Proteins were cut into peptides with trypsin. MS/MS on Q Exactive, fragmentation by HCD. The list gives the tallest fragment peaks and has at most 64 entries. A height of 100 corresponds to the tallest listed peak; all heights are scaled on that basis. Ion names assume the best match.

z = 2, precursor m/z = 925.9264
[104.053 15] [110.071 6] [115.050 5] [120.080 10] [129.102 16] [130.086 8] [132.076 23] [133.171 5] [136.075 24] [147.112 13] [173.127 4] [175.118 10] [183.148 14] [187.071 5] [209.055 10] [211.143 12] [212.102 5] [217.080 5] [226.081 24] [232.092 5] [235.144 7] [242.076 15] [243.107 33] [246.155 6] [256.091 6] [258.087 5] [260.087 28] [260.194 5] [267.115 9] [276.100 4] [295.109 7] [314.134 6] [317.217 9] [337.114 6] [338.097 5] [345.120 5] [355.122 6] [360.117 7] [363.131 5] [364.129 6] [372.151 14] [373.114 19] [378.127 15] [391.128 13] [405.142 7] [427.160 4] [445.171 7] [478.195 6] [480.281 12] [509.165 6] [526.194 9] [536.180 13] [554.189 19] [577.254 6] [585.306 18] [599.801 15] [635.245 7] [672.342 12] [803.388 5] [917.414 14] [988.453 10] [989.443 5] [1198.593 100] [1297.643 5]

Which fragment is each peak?
175.118 (y1), 246.155 (y2), 585.306 (y5), 672.342 (y6), 803.388 (y7), 917.414 (y8), 988.453 (y9), 1198.593 (y11), 599.801 (y11 2+), 260.087 (b3), 391.128 (b4), 554.189 (b5), 242.076 (b3-H2O), 373.114 (b4-H2O), 536.180 (b5-H2O), 635.245 (b6-H2O), 232.092 (a3), 363.131 (a4), 526.194 (a5), 183.148 (internal PL-CO), 211.143 (internal PL), 212.102 (internal PN), 243.107 (internal NQ), 258.087 (internal GSM-H2O), 267.115 (internal MY-CO), 276.100 (internal GSM), 295.109 (internal MY), 104.053 (M immonium), 136.075 (Y immonium)

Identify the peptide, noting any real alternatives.
DGSMYVPLANMSPNQAR
P(correct): 0.99
Alternatives: none close